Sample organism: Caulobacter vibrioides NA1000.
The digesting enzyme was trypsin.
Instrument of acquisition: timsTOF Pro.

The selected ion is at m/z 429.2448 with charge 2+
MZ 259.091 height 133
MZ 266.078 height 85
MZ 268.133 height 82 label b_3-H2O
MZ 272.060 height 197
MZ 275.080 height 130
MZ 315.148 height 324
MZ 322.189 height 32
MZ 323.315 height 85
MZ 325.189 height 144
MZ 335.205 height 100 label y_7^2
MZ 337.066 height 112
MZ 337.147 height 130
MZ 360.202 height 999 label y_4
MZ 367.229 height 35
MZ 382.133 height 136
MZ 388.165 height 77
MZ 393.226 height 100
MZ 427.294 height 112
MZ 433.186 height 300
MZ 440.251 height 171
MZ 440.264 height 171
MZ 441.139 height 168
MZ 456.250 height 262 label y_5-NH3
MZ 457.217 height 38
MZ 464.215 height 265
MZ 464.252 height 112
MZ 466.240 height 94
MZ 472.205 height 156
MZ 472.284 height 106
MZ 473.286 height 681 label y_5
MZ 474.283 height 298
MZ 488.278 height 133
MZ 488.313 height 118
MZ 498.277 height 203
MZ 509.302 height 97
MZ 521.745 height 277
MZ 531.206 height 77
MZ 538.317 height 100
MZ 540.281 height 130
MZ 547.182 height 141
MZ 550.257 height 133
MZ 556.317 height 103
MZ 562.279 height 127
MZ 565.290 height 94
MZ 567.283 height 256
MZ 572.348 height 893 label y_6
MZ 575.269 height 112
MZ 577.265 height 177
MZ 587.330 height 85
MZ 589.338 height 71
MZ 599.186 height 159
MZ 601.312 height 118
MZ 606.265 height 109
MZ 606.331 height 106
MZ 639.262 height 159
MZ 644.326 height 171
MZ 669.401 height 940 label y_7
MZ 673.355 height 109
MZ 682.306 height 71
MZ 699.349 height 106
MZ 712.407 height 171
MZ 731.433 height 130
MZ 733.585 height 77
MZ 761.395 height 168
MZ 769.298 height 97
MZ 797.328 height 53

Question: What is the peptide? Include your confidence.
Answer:
- TSPVIGAGR	0.95

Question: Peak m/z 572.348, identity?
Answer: The peak at m/z 572.348 is assigned to y_6, which represents the last 6 residues (VIGAGR), charge 1+.